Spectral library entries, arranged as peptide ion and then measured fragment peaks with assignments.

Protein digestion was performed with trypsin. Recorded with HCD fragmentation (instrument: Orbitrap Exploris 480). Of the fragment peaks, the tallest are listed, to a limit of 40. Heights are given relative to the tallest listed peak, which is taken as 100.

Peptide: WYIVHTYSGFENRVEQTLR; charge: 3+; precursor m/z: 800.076
102.109 | 5 / 110.072 | 9 <Imm-H> / 120.082 | 5 <Imm-F> /
129.103 | 14 / 159.093 | 10 <Imm-W> / 175.120 | 11 <y1> /
185.166 | 5 / 305.130 | 7 / 322.157 | 43 <a2> /
350.152 | 57 <b2> / 463.238 | 25 <b3> / 508.291 | 8 <y8++> /
508.790 | 10 <y8++ 13C> / 517.312 | 6 <y4> / 606.972 | 13 /
612.974 | 17 / 639.995 | 8 / 645.999 | 7 <y16+++> /
646.337 | 12 <y10++> / 671.373 | 6 <a5> / 680.379 | 5 /
683.693 | 14 <y17+++> / 684.354 | 6 / 699.371 | 5 <b5> /
718.374 | 10 <y12++> / 738.046 | 10 <y18+++> / 788.404 | 5 /
791.386 | 5 <y13-NH3++> / 794.071 | 7 <precursor-H2O+++> / 794.402 | 53 <precursor-NH3+++> /
850.430 | 57 <y14++> / 909.958 | 8 <y15-H2O++> / 910.463 | 13 <y15-H2O++ 13C> /
918.959 | 100 <y15++> / 959.986 | 7 <y16-NH3++> / 968.491 | 68 <y16++> /
1016.026 | 5 <y17-H2O++> / 1025.036 | 47 <y17++> / 1106.561 | 5 <y18++> /
1107.074 | 9
Posterior probability: 0.99

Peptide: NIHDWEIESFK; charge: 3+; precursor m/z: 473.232
102.055 | 34 <Imm-E> / 110.072 | 20 <Imm-H> / 120.081 | 27 <Imm-F> /
129.103 | 27 <y1-H2O> / 130.066 | 54 / 130.086 | 16 <y1-NH3> /
147.113 | 42 <y1> / 159.092 | 13 <Imm-W> / 197.129 | 10 /
200.140 | 18 <a2> / 207.114 | 9 / 215.141 | 8 <internal-EI-CO> /
243.136 | 8 <internal-EI> / 253.094 | 20 <internal-HD> / 294.182 | 26 <y2> /
302.629 | 7 / 312.179 | 9 <y5++> / 319.657 | 8 /
365.195 | 11 <b3> / 376.162 | 8 / 381.215 | 54 <y3> /
439.170 | 8 / 480.222 | 33 <b4> / 492.247 | 45 <y4-H2O> /
510.258 | 100 <y4> / 562.243 | 10 / 568.217 | 13 <internal-HDWE> /
595.781 | 13 <y9++> / 623.343 | 67 <y5> / 638.311 | 10 <a5> /
648.307 | 7 / 657.313 | 12 / 666.296 | 32 <b5> /
691.286 | 10 / 734.377 | 14 <y6-H2O> / 752.384 | 10 <y6> /
761.297 | 7 / 778.323 | 9 <b6-NH3> / 795.344 | 47 <b6> /
1053.492 | 7 <y8>
Posterior probability: 0.99

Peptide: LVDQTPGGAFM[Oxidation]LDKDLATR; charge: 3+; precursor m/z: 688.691
120.081 | 4 <Imm-F> / 129.103 | 6 / 175.120 | 4 <y1> /
185.166 | 40 <a2> / 213.161 | 15 <b2> / 244.094 | 14 <internal-DQ> /
250.119 | 4 / 283.140 | 3 <internal-PGGA> / 327.132 | 3 <internal-DQT-H2O> /
328.188 | 6 <b3> / 345.142 | 8 <internal-DQT> / 440.217 | 3 /
460.288 | 8 <y4> / 503.260 | 5 / 557.294 | 5 <b5> /
575.320 | 3 <y5> / 673.853 | 3 / 677.350 | 6 <y12++> /
703.413 | 6 <y6> / 705.857 | 8 <y13++> / 722.387 | 37 <y14-CH4SO++> /
745.391 | 4 <y14-H2O++> / 754.386 | 100 <y14++> / 772.909 | 6 <y15-CH4SO++> /
795.902 | 3 <y15-H2O++> / 804.911 | 19 <y15++> / 818.443 | 5 <y7> /
860.429 | 6 <y16-NH3++> / 868.934 | 3 <y16++> / 894.459 | 6 <y17-CH4SO++> /
917.457 | 4 <y17-H2O++> / 926.453 | 17 <y17++> / 931.530 | 6 <y8> /
1001.608 | 8 / 1014.558 | 4 <y9-CH4SO> / 1078.560 | 5 <y9> /
1161.637 | 4 <y10-CH4SO> / 1225.639 | 4 <y10> / 1443.771 | 4 <y14-CH4SO> /
1507.768 | 6 <y14>
Posterior probability: 0.99